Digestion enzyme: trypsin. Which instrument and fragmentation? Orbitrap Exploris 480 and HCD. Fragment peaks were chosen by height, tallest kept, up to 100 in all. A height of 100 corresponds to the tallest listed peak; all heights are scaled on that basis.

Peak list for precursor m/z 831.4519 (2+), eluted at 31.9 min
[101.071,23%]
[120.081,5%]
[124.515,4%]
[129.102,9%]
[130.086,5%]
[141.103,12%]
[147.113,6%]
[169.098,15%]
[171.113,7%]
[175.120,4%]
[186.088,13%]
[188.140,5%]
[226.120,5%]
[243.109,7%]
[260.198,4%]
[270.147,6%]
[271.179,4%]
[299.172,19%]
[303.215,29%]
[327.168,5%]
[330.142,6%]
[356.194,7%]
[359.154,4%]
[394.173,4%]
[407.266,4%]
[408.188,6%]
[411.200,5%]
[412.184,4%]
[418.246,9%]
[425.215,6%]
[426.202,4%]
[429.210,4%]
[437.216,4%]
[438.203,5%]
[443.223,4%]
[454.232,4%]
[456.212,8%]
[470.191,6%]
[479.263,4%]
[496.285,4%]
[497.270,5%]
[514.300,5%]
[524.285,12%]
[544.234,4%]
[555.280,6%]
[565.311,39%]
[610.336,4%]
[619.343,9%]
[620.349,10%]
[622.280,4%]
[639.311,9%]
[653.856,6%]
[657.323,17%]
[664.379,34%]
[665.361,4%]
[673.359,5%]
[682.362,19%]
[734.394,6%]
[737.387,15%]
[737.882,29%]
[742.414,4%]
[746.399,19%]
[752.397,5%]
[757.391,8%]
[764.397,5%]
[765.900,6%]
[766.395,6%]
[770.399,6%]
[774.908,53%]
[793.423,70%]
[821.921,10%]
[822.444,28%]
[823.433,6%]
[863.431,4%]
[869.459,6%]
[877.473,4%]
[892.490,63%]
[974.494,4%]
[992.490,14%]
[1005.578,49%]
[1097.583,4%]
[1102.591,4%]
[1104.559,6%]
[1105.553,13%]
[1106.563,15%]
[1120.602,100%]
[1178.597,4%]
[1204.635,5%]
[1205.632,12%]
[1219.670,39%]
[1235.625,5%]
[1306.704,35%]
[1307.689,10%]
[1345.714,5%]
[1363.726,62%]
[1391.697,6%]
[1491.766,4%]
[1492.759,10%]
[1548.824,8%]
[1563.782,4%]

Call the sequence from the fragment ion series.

The precursor m/z of 831.4519 at charge 2+ translates to a neutral mass of 1660.889 Da.

For the y series, read from the C-terminus and start from water plus a proton (19.018):
y1 147.113: +128.095 = K
y2 303.215: +156.102 = R
y3 418.246: +115.031 = D
y4 565.311: +147.065 = F
y5 664.379: +99.068 = V
y6 793.423: +129.044 = E
y7 892.490: +99.067 = V
y8 1005.578: +113.088 = L/I
y9 1120.602: +115.024 = D
y10 1219.670: +99.068 = V
y11 1306.704: +87.034 = S
y12 1363.726: +57.022 = G
From: last y ion; to: whole peptide (MH+); difference: 298.17 = an unread stretch

In the b series, reading runs from the N-terminus and begins at a proton (1.007):
b2 171.113: +170.106 = a gap that fits A + V, or G + L/I (order open)
b3 299.172: +128.059 = Q
b4 356.194: +57.022 = G
b5 443.223: +87.029 = S
b7 657.323: +214.100 = a gap that fits D + V (order open)
b8 770.399: +113.076 = L/I
b? 1097.583: +327.184 = an unread stretch

Putting the steps together: [170.106 Da]QGSVDLVEVFDRK. This is not a full sequence. L is written for L/I.

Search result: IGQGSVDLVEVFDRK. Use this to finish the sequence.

170.106: IG, 170.106 by calculation
Calculated mass 1660.878 Da; observed 1660.889 Da.

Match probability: 0.99
Marked peaks: y1 = 147.11; y2 = 303.22; y3 = 418.25; y4 = 565.31; y5 = 664.38; y6 = 793.42; y7 = 892.49; y8 = 1005.58; y9 = 1120.60; y10 = 1219.67; y10++ = 610.34; y11 = 1306.70; y11++ = 653.86; y12 = 1363.73; y12++ = 682.36; y13++ = 746.40; y14++ = 774.91; b2 = 171.11; b3 = 299.17; b4 = 356.19; b5 = 443.22; b7 = 657.32; b8 = 770.40; b11 = 1097.58; y1-H2O = 129.10; y1-NH3 = 130.09; y9-H2O = 1102.59; y12-H2O = 1345.71; y12-H2O++ = 673.36; y13-H2O++ = 737.39; y13-NH3++ = 737.88; y14-H2O++ = 765.90; y14-NH3++ = 766.40; b5-H2O = 425.22; b5-NH3 = 426.20; b6-H2O = 524.29; b7-H2O = 639.31; b8-H2O = 752.40; a3 = 271.18; a8 = 742.41; precursor-H2O++ = 822.44; internal GQ = 186.09; internal GQG = 243.11; internal GQGS = 330.14; internal GSVD = 359.15; imm(Q) = 101.07; imm(F) = 120.08